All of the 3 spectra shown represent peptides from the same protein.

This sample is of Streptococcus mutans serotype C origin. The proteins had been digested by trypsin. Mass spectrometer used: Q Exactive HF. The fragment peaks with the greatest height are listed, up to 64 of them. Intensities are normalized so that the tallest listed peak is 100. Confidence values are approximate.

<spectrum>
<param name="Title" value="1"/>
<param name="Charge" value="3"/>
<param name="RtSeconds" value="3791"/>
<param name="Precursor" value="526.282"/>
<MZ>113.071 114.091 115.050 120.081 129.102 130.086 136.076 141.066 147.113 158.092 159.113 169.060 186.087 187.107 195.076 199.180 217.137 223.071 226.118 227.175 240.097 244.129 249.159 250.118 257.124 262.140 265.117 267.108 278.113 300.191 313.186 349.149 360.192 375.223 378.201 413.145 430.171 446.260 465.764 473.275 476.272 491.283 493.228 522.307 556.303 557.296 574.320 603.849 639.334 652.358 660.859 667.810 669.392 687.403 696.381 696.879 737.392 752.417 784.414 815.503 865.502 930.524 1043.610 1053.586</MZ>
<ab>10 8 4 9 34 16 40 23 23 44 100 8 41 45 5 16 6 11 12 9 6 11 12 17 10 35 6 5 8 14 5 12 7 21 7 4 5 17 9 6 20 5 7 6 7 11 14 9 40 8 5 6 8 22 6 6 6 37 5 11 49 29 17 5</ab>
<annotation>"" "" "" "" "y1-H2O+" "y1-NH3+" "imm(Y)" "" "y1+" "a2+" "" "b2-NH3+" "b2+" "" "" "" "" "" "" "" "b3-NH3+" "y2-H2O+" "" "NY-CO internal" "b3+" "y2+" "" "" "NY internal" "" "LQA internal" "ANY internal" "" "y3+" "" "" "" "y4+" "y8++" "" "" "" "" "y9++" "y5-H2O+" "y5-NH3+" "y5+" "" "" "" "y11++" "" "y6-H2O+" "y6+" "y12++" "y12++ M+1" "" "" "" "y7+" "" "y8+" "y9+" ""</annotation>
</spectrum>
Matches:
- NAANYIDKLQALDK	high, 99%
Likely co-fragmented peptide: SVLLYTLDK/2 at m/z 526.31, with b2+ 187.11, b3+ 300.19, y4+ 476.27, y5+ 639.33, y6+ 752.42, y7+ 865.50

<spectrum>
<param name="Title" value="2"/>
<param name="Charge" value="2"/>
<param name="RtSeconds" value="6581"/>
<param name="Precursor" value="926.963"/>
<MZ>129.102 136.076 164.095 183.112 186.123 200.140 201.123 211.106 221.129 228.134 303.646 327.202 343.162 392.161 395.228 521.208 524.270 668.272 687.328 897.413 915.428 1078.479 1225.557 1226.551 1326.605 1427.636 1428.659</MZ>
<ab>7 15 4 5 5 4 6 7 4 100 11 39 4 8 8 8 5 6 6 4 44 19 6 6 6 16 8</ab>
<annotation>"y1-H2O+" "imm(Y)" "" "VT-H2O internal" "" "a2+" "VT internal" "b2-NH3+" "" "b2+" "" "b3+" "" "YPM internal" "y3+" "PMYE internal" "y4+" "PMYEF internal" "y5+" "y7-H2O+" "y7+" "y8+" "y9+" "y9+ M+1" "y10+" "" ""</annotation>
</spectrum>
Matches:
- LNVVTTFYPMYEFTK	high, 99%

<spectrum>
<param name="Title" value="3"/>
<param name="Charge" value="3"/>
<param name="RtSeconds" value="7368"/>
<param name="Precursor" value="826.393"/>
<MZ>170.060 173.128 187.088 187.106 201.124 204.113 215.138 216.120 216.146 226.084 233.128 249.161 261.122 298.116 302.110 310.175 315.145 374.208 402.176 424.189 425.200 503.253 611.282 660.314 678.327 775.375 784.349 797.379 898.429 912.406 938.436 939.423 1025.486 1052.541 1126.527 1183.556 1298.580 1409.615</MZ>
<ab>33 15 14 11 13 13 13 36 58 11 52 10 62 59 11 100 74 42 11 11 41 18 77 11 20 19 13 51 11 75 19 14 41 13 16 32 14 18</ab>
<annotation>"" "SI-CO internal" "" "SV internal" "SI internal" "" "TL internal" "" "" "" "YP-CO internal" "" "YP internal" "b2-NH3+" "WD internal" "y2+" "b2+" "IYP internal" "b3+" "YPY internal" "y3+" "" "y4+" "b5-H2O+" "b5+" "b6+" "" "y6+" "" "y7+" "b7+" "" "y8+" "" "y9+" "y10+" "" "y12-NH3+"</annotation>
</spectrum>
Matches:
- WQSIYPYLENGTLDSVWDYK	high, 99%

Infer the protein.
Zinc ABC transporter substrate-binding protein AdcA (IGS65_001820, A0AAX1K462).

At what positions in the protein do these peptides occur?
LNVVTTFYPMYEFTK (36-50), NAANYIDKLQALDK (176-189), WQSIYPYLENGTLDSVWDYK (349-368).

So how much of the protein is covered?
49 of 505 residues, which is 10%.